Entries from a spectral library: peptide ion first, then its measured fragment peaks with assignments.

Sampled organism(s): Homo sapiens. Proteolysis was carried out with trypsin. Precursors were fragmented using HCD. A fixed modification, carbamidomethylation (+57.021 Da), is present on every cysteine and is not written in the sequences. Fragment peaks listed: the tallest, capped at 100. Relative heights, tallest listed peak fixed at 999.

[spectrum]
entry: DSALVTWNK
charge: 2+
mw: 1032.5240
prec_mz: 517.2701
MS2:
101.072 (108)
102.056 (177)
104.053 (49)
110.072 (218)
113.071 (52)
115.087 (55)
120.081 (392)
129.067 (132)
129.103 (365) (y1-H2O)
130.051 (135)
130.087 (129) (y1-NH3)
136.076 (173)
147.113 (310) (y1)
157.061 (58)
157.134 (155) (int(AL-CO))
159.077 (114) (int(SA))
159.092 (128) (imm. W)
165.055 (52)
173.128 (269) (int(VT-CO))
175.072 (438) (a2)
175.119 (148)
182.082 (118)
185.056 (674) (b2-H2O)
185.129 (112) (int(AL))
185.165 (83) (int(LV-CO))
187.072 (284)
187.089 (48)
187.144 (555)
189.076 (51)
197.129 (321)
198.058 (84)
201.124 (184) (int(VT))
203.066 (252) (b2)
204.354 (48)
204.376 (49)
212.104 (51)
213.160 (51) (int(LV))
215.139 (565)
217.132 (236)
225.100 (49)
225.123 (102)
226.119 (122)
228.098 (85)
230.114 (104)
243.140 (47)
244.131 (129) (y2-NH3)
245.129 (101)
246.128 (55)
255.148 (60)
256.093 (999) (b3-H2O)
258.146 (47)
260.140 (78) (int(TW-CO))
260.198 (82)
261.156 (526) (y2)
274.103 (576) (b3)
279.084 (72)
288.134 (130) (int(TW))
288.204 (82)
300.155 (67)
301.129 (73) (int(WN))
302.004 (49)
308.172 (128)
314.207 (49) (int(LVT))
343.197 (71)
359.192 (55) (a4)
360.155 (105)
361.199 (49)
369.185 (80)
377.182 (71)
387.189 (116) (b4)
402.173 (47)
403.238 (63)
407.239 (65) (y7-H2O²⁺)
412.192 (53)
420.188 (57)
430.210 (69) (y3-NH3)
447.236 (270) (y3)
453.266 (127)
474.232 (53)
489.307 (133)
490.308 (150)
499.264 (106)
500.214 (70)
548.284 (692) (y4)
598.330 (68)
602.387 (86)
603.402 (181)
629.341 (87) (y5-H2O)
637.330 (46)
647.351 (794) (y5)
731.393 (47)
733.437 (84)
760.437 (413) (y6)
772.436 (51)
788.456 (51)
789.456 (215)
790.458 (444)
818.416 (120)
831.473 (210) (y7)
832.435 (222)
Confidence in the match: 99%

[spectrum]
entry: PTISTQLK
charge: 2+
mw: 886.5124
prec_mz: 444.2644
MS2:
101.072 (113) (imm. Q)
102.056 (46)
110.072 (178)
112.088 (45)
115.087 (85)
116.071 (70)
120.081 (280)
129.067 (85)
129.103 (383) (y1-H2O)
130.065 (62)
130.087 (231) (y1-NH3)
136.076 (111)
143.118 (90)
147.113 (396) (y1)
153.103 (74)
155.082 (62)
157.134 (56)
158.093 (79)
159.092 (178)
166.062 (61)
171.077 (45)
171.113 (677) (a2)
173.129 (43)
175.119 (410)
181.097 (283) (b2-H2O)
183.056 (107)
183.617 (230)
187.144 (173)
197.104 (132)
197.129 (84)
199.108 (638) (b2)
199.180 (52)
201.124 (103)
204.135 (41)
207.618 (175)
214.130 (155)
215.139 (127)
216.106 (53)
227.102 (168)
230.114 (78)
232.143 (76)
242.187 (43) (y2-H2O)
244.166 (135)
245.125 (103)
246.182 (58)
256.144 (89)
260.140 (113)
260.197 (226) (y2)
262.151 (252)
270.144 (147)
275.142 (43)
288.134 (79)
288.203 (42)
294.184 (96) (b3-H2O)
299.137 (61) (int(STQ-H2O))
311.179 (56)
312.191 (44) (b3)
317.147 (131) (int(STQ))
320.666 (52)
334.662 (60)
354.226 (58)
359.029 (130)
370.244 (60) (y3-H2O)
371.229 (77) (y3-NH3)
385.208 (55)
388.255 (95) (y3)
412.216 (55)
414.230 (195)
430.230 (179) (int(ISTQ))
431.201 (55)
435.261 (42) (prec-H2O²⁺)
441.272 (99)
442.223 (671)
448.231 (481)
470.274 (49)
471.281 (54)
489.303 (141) (y4)
505.250 (73)
513.266 (59)
515.309 (44)
531.269 (78)
532.259 (47)
541.316 (61)
543.312 (44)
549.279 (999)
576.337 (630) (y5)
626.352 (43)
628.333 (46) (b6)
640.324 (335)
644.356 (81)
662.363 (385)
668.319 (970)
689.420 (803) (y6)
753.411 (69)
772.464 (67) (y7-H2O)
773.400 (112)
781.407 (80)
790.468 (972) (y7)
800.450 (104)
888.461 (45)
Confidence in the match: 99%